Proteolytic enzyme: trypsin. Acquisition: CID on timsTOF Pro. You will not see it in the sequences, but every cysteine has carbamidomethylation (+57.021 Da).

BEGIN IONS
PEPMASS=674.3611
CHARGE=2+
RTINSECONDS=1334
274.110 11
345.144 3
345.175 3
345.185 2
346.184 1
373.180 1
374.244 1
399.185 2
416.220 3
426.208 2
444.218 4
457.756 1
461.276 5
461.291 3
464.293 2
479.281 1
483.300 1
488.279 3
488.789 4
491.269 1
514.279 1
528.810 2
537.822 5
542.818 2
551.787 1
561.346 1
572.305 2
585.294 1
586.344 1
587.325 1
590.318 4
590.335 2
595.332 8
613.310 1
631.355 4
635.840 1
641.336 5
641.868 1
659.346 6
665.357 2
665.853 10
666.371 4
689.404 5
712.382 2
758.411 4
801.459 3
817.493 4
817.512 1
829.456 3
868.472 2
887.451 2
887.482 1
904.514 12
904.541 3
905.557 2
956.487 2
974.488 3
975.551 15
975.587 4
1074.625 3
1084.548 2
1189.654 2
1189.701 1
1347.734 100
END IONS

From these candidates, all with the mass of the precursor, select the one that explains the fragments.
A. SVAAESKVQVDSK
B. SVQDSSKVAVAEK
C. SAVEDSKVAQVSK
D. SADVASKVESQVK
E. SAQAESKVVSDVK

D: SADVASKVESQVK.

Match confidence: secure
Peak assignments: {"975.551": "y9", "904.514": "y8", "274.110": "b3", "665.853": "precursor-NH3++", "595.332": "y11++", "659.346": "b7", "537.822": "y10++", "461.276": "y4", "641.336": "b7-H2O", "817.493": "y7", "444.218": "b5", "590.318": "y5", "758.411": "b8", "345.144": "ESQ internal", "416.220": "a5", "1074.625": "y10", "974.488": "b10", "488.279": "y9++", "426.208": "b5-H2O", "572.305": "y5-H2O", "665.357": "precursor-H2O++", "887.451": "b9", "956.487": "b10-H2O", "528.810": "y10-H2O++", "1084.548": "b11-H2O", "1189.654": "y11", "887.482": "y8-NH3", "479.281": "y9-H2O++", "374.244": "y3", "373.180": "b4", "551.787": "b11++"}